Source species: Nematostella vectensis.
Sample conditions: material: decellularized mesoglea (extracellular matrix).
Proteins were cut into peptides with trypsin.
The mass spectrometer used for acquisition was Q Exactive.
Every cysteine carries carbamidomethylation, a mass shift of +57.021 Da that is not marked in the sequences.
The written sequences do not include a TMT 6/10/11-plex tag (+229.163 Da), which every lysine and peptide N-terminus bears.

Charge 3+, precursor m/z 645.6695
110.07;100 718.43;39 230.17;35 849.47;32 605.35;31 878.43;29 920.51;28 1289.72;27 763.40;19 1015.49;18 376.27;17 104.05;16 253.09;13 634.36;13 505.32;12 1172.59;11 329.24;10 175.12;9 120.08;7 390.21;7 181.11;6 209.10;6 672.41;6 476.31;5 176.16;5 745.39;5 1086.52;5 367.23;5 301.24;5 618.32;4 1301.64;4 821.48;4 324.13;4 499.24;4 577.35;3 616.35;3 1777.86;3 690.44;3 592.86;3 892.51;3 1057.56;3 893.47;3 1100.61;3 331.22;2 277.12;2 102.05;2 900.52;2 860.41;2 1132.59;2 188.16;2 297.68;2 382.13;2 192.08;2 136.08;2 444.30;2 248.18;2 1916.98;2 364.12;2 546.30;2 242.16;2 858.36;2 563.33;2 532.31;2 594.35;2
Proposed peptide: VFELMAHDEEEK - 99%
Modified residues: only the fixed ones
Precursor mass error: +0.3 ppm
Explained intensity: 83%
Neutral mass: 1933.987 Da
Residues whose order the peaks leave open: none
Explained peaks:
102.05	imm(E)
104.05	imm(M)
110.07	imm(H)
120.08	imm(F)
181.11	int(AH-28)
209.10	int(AH)
230.17	tag ion
253.09	int(HD)
277.12	int(FE)
301.24	a1
324.13	int(AHD)
329.24	b1
364.12	int(HDE-18)
376.27	y1
382.13	int(HDE)
476.31	b2
499.24	y6-18^2
505.32	y2
577.35	a3
605.35	b3
616.35	y3-18
634.36	y3
690.44	a4
718.43	b4
745.39	y4-18
763.40	y4
821.48	a5
849.47	b5
860.41	y5-18
878.43	y5
892.51	a6
920.51	b6
1015.49	y6
1057.56	b7
1086.52	y7
1172.59	b8
1301.64	b9